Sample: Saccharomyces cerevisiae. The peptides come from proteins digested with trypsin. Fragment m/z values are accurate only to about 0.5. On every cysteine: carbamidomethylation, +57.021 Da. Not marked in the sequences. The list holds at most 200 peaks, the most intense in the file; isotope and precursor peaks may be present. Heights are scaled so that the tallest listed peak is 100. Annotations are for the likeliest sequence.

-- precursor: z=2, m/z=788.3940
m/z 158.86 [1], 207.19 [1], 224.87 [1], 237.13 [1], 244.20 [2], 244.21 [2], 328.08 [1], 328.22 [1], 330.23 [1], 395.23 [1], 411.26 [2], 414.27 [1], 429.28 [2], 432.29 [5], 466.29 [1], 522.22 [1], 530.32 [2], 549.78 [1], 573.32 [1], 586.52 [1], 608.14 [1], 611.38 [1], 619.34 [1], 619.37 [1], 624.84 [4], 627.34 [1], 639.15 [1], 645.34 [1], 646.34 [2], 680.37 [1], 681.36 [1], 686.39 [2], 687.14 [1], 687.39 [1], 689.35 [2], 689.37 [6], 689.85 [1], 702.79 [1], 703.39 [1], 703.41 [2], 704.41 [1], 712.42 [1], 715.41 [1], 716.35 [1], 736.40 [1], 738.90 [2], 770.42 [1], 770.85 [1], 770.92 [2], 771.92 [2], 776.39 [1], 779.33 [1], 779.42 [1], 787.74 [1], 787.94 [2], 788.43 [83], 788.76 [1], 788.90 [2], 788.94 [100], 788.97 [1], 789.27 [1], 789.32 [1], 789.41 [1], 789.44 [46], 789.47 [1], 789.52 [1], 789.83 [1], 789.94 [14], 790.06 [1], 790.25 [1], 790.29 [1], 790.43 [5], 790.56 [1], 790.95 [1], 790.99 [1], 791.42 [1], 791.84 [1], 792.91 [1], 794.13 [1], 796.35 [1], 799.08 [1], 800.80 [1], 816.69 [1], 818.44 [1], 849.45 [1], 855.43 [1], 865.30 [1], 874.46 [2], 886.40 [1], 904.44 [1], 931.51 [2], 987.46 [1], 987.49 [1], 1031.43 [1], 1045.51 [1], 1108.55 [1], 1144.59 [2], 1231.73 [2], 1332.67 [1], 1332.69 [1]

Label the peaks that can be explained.
y2 244.21, y4 432.29, y6 703.41, y7 818.44, y8 931.51, y8++ 466.29, y11++ 624.84, y12++ 689.37, y13++ 738.90, b3 328.22, b4 429.28, b5 530.32, b6 645.34, b10 1144.59, b12 1332.69, y4-H2O 414.27, y6-NH3 686.39, b4-H2O 411.26, b6-H2O 627.34, b8-H2O 855.43, p-H2O++ 779.42

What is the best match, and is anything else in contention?
VVETTDLDRDTSPK (confident)

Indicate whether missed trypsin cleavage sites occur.
1 missed: after R9.

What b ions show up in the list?
b3, b4, b5, b6, b10 and b12.

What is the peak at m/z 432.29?
m/z 432.29 is identified as y4, representing the last 4 residues (TSPK), charge 1+.